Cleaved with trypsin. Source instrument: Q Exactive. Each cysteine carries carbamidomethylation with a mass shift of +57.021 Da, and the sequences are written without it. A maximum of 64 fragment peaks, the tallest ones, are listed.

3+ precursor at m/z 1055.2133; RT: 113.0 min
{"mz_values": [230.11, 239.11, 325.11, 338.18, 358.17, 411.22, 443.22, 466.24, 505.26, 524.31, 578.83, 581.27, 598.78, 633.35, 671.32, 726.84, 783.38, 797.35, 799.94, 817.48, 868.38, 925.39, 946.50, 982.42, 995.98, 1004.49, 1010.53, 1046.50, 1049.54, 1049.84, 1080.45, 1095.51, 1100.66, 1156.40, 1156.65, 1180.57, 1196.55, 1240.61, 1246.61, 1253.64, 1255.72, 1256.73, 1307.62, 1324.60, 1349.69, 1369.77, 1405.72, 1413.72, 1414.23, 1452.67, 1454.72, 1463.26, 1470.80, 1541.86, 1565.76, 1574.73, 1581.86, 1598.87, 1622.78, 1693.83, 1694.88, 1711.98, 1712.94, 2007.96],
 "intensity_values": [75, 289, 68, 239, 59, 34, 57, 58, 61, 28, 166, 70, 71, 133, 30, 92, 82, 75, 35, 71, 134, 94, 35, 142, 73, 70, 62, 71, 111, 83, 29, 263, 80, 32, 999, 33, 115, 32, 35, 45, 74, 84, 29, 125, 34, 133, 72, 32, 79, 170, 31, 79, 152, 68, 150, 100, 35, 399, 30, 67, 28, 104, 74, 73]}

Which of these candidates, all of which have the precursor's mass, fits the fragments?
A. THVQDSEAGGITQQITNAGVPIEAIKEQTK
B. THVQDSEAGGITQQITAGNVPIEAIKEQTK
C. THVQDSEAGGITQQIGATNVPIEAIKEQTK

Which one? C, THVQDSEAGGITQQIGATNVPIEAIKEQTK. b and y ions matched: 30 for A, 31 for B and 35 for C.

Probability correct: 99%
Peak annotations: 230.11 int(TQ) | 239.11 b2 | 338.18 b3 | 358.17 int(TQQ) | 411.22 int(PIEA) | 466.24 b4 | 505.26 y4 | 524.31 int(PIEAI) | 578.83 y10 2+ | 581.27 b5 | 598.78 b12 2+ | 633.35 y5 | 726.84 b14 2+ | 783.38 b15 2+ | 797.35 b7 | 799.94 y15 2+ | 817.48 y7 | 868.38 b8 | 925.39 b9 | 982.42 b10 | 995.98 b20-NH3 2+ | 1004.49 b20 2+ | 1049.54 prec-NH3 3+ | 1095.51 b11 | 1156.65 y10 | 1196.55 b12 | 1255.72 y11 | 1256.73 y11 isotope | 1324.60 b13 | 1349.69 y26 2+ | 1369.77 y12 | 1413.72 y27 2+ | 1414.23 y27 2+ isotope | 1452.67 b14 | 1454.72 y28-NH3 2+ | 1463.26 y28 2+ | 1470.80 y13 | 1541.86 y14 | 1565.76 b15 | 1581.86 y15-NH3 | 1598.87 y15 | 1622.78 b16 | 1693.83 b17 | 1711.98 y16 | 2007.96 b20